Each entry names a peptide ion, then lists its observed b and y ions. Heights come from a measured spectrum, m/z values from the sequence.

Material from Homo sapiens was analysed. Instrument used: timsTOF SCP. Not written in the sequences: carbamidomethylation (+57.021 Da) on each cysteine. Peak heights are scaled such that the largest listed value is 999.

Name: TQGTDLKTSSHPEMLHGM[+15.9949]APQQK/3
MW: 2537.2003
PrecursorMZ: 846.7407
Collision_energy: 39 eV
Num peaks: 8
202.12 947 y3++
230.11 718 b2
388.18 799 b4
847.39 932 y15++
1025.52 999 y9
1155.05 696 y21++
1156.56 74 b11
1156.56 984 y10

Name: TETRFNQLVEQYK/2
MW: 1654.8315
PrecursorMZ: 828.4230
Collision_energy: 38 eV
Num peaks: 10
438.23 568 y3
488.25 613 b4
567.28 999 y4
666.35 988 y5
749.36 851 b6
779.43 863 y6
877.42 749 b7
907.49 783 y7
1089.57 522 b9
1218.61 601 b10

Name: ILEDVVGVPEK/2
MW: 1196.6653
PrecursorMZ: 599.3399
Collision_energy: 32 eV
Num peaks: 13
227.18 592 b2
356.22 981 b3
373.21 999 y3
471.24 736 b4
472.28 849 y4
529.30 287 y5
570.31 317 b5
628.37 485 y6
727.43 544 y7
825.47 287 b8
842.46 431 y8
971.50 694 y9
1084.59 54 y10

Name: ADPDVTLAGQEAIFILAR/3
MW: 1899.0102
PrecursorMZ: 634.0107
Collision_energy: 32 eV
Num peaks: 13
359.24 593 y3
399.15 489 b4
472.32 999 y4
498.22 710 b5
599.27 813 b6
619.39 958 y5
712.35 400 b7
732.48 627 y6
783.39 758 b8
803.51 455 y7
857.48 744 y16++
968.47 227 b10
1168.55 441 b12

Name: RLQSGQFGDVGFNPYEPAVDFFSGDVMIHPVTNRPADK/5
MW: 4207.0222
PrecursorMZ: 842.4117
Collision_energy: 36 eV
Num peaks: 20
262.14 295 y2
335.69 49 b6++
409.22 622 b7++
544.78 508 b10++
573.29 568 b11++
646.82 748 b12++
670.36 530 b6
689.87 999 y12++
703.84 562 b13++
817.43 410 b7
825.43 513 y15++
833.90 666 b15++
868.94 404 y16++
900.49 98 y8
942.48 530 y17++
989.48 120 b9
1145.57 251 b11
1158.58 470 y21++
1207.10 333 y22++
1353.16 442 y24++

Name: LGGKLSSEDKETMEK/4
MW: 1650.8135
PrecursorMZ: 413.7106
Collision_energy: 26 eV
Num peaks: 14
276.16 288 y2
356.23 430 b4
407.20 272 y3
440.71 999 y7++
508.24 316 y4
548.74 596 y9++
556.35 111 b6
592.26 312 y10++
637.29 470 y5
648.80 39 y11++
753.36 371 b14++
765.38 182 y6
880.41 434 y7
1183.51 209 y10

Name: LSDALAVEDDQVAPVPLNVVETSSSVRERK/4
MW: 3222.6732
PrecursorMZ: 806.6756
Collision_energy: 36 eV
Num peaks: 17
316.15 327 b3
387.19 485 b4
474.76 999 y8++
500.27 474 b5
571.31 694 b6
639.34 547 y11++
670.38 310 b7
745.90 722 y13++
802.44 547 y14++
850.97 547 y15++
900.50 265 y16++
914.45 215 b9
948.52 175 y8
949.03 954 y17++
984.55 350 y18++
1034.08 356 y19++
1157.53 260 b11

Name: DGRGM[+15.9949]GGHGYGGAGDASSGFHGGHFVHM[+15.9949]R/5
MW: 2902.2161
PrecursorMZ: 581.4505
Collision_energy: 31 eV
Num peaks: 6
459.21 640 y3
558.28 999 y4
595.24 900 b13++
705.35 564 y5
842.41 389 y6
956.45 389 y8

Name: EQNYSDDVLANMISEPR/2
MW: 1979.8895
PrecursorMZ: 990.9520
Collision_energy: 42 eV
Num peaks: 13
272.17 282 y2
401.21 999 y3
488.25 818 y4
535.21 425 b4
601.33 287 y5
622.25 540 b5
732.37 430 y6
846.41 167 y7
917.45 263 y8
951.37 110 b8
1030.54 631 y9
1064.45 129 b9
1135.49 440 b10

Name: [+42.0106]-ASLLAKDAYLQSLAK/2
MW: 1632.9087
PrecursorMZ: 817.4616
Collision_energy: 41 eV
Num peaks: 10
314.17 693 b3
418.27 459 y4
427.26 781 b4
498.29 999 b5
546.32 435 y5
812.45 354 b8
893.51 226 y8
1008.54 411 y9
1136.63 362 y10
1207.67 685 y11

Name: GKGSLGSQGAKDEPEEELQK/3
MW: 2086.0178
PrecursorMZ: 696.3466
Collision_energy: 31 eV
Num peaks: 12
275.17 419 y2
330.18 671 b4
388.26 789 y3
436.72 412 y7++
517.30 468 y4
686.83 168 y12++
750.86 594 y13++
794.38 517 y14++
822.89 999 y15++
843.43 559 b10
872.44 622 y7
951.46 587 y18++

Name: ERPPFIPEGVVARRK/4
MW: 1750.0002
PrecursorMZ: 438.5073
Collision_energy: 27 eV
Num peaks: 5
393.26 999 y7++
506.31 831 y9++
627.32 490 b5
629.42 470 y5
740.41 161 b6